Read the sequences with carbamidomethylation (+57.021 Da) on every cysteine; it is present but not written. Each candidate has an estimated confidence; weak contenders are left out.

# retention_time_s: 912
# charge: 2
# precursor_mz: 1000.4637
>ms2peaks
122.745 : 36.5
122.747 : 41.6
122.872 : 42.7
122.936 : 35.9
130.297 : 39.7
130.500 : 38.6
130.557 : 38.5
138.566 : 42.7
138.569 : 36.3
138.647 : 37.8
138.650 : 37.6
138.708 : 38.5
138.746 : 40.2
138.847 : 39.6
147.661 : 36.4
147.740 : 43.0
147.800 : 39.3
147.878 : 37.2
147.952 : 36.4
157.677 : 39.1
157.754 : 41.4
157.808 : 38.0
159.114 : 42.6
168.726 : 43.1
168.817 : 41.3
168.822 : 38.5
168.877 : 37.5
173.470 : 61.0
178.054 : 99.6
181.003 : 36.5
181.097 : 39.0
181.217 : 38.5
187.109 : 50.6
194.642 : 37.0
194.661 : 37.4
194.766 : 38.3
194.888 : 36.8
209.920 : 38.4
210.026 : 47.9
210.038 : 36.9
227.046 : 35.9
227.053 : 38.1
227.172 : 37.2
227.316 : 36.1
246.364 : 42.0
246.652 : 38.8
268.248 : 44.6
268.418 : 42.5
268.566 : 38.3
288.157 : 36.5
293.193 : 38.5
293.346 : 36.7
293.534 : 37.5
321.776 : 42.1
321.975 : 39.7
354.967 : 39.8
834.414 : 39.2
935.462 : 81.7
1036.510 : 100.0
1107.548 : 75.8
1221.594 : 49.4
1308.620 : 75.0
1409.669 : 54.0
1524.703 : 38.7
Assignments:
m/z 834.414: y7
m/z 935.462: y8
m/z 1036.510: y9
m/z 1107.548: y10
m/z 1221.594: y11
m/z 1308.620: y12
m/z 1409.669: y13
m/z 1524.703: y14
m/z 187.109: b2
m/z 288.157: b3
m/z 159.114: a2
Peptide: SVTSTDTSNATTSNTTHFK
Confidence: 99%
Modifications: none; Formula: C81H130N24O35; Share of listed intensity explained: 23%; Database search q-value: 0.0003; Precursor neutral mass: 1998.913 Da

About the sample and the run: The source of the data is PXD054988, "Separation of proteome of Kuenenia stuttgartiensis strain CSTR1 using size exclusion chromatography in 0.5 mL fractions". Derived from Candidatus Kuenenia stuttgartensis. Sample details: run type: fraction series; strain: CSTR1; material: cell extract; extract: size exclusion fraction F4 (0.5 mL); fraction: F4. Proteins were proteolysed with trypsin. Tandem mass spectra were obtained on Orbitrap Fusion by means of HCD fragmentation.